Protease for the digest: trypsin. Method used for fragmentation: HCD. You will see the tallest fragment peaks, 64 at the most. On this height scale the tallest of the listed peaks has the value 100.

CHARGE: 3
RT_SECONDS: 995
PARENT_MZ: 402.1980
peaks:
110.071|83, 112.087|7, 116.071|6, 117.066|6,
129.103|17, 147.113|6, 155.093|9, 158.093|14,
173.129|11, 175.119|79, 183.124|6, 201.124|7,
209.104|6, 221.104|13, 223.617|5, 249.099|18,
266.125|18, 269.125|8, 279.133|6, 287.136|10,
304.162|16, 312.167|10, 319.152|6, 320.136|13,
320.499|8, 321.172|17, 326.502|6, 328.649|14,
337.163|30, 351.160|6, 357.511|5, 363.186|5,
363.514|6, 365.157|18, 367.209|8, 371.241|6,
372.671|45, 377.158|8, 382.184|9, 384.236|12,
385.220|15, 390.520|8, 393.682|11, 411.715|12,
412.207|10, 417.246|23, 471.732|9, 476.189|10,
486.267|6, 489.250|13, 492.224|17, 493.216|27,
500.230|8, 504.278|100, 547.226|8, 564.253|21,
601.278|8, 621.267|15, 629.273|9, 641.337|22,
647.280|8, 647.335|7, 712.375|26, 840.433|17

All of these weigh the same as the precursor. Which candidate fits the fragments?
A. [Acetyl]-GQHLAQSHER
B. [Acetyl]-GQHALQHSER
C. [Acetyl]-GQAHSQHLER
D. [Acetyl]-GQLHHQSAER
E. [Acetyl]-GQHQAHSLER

E fits best. Matched ions (b and y): 5 for A, 5 for B, 4 for C, 3 for D and 13 for E.

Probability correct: 99%
Identified fragments:
ion	m/z
Imm-H	110.071
Imm-R-NH3	112.087
y1-NH3	158.093
SL-CO internal	173.129
y1	175.119
SL internal	201.124
AH internal	209.104
QH internal	266.125
y2-NH3	287.136
y2	304.162
y5-H2O^2	312.167
y5^2	321.172
y8^3	326.502
a3	337.163
b6^2	351.160
b3	365.157
y7-H2O^2	411.715
y7-NH3^2	412.207
y3	417.246
b4-NH3	476.189
y4-H2O	486.267
y8^2	489.250
b4	493.216
y4	504.278
b5-NH3	547.226
b5	564.253
y5	641.337
y6	712.375
y7	840.433